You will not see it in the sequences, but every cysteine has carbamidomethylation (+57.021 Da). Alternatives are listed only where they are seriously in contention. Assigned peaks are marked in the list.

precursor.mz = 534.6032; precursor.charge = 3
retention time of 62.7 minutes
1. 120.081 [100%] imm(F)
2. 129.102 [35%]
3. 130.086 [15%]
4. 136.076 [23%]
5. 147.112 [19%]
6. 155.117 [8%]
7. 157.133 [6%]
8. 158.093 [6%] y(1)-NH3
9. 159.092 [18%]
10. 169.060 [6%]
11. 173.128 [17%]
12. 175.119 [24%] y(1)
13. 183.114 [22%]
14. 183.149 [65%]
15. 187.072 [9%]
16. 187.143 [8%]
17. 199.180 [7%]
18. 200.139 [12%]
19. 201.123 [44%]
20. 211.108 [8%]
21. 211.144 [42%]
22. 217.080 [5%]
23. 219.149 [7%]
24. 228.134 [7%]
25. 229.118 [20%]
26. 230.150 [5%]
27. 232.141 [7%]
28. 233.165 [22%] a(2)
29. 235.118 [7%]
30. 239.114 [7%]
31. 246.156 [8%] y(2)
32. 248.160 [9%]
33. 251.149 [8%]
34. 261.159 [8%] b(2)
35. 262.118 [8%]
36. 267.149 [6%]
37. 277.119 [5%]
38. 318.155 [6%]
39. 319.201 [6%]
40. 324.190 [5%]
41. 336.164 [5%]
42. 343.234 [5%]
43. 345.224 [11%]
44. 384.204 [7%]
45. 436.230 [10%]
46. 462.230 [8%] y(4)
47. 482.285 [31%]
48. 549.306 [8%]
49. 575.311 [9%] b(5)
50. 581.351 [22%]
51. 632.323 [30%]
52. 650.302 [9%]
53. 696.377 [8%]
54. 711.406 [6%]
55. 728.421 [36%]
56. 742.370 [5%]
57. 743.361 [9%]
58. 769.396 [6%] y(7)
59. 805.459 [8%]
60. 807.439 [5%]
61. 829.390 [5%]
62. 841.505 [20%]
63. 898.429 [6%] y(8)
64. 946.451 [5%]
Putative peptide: LFNLSEEGHLSEAR - 0.99
Modifications: none
Molecular formula: C69H108N20O24
Theoretical neutral mass: 1600.7845 Da
Precursor mass error: +2.0 ppm
Matched intensity: 21%
Backbone bonds with an ion: 7 of 13
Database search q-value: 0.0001
Protein's organism: Proteus mirabilis
Order taken from the database: L1-F2, N3-S5, G8-L10, S11-E12

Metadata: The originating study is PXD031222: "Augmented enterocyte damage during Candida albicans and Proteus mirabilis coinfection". Species listed for the study: Candida albicans and Proteus mirabilis HI4320. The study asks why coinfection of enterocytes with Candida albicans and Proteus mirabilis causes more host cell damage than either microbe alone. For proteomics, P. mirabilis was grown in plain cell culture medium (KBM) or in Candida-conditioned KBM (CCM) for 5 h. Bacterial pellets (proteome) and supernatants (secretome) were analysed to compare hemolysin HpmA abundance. Sample details: strain: HI4320; medium: KBM cell culture medium; treatment: none (unconditioned medium); time: 5 h. Proteins were cut into peptides with trypsin. The instrument in this experiment was Q Exactive HF.